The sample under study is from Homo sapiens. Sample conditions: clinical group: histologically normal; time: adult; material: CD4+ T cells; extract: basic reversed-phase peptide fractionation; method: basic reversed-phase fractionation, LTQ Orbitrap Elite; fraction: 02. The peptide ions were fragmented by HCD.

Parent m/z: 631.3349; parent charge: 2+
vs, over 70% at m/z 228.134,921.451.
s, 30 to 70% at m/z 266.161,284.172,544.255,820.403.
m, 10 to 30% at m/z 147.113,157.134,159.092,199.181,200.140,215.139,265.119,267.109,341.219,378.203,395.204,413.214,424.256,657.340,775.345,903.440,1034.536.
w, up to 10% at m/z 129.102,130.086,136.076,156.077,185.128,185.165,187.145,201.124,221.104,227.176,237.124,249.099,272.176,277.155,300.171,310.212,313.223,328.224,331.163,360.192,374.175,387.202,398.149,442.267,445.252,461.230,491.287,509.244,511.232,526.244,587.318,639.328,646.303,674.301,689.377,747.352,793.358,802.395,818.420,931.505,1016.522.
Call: [+43.0058]-ALITYLMEHK 0.99
Modifications: carbamylation on the N-terminus
Theoretical neutral mass: 1260.6536 Da
Precursor mass error: +1.3 ppm
Share of listed intensity explained: 83%
Backbone bonds with an ion: 8 of 9
Measured neutral mass: 1260.655 Da
Fragment ions:
* 228.134 = b2
* 921.451 = y7
* 284.172 = y2
* 820.403 = y6
* 544.255 = y4
* 266.161 = y2-H2O
* 657.340 = y5
* 200.140 = a2
* 413.214 = y3
* 1034.536 = y8
* 378.203 = internal-ITY
* 395.204 = y3-H2O
* 341.219 = b3
* 424.256 = b4-H2O
* 199.181 = internal-LI-CO
* 265.119 = internal-TY
* 215.139 = internal-IT
* 267.109 = internal-EH
* 903.440 = y7-H2O
* 147.113 = y1
* 398.149 = internal-MEH
* 237.124 = internal-TY-CO
* 328.224 = internal-LIT
* 360.192 = internal-ITY-H2O
* 249.099 = internal-EH-H2O
* 129.102 = y1-H2O
* 509.244 = internal-TYLM
* 442.267 = b4
* 187.145 = internal-IT-CO
* 313.223 = a3
* 130.086 = y1-NH3
* 310.212 = internal-LIT-H2O
* 511.232 = internal-LMEH
* 227.176 = internal-LI
* 639.328 = y5-H2O
* 277.155 = internal-YL
* 587.318 = b5-H2O
* 1016.522 = y8-H2O
* 136.076 = imm(Y)
* 374.175 = internal-LME
* 461.230 = y7++
* 491.287 = internal-LITY
* 526.244 = y4-H2O
* 802.395 = y6-H2O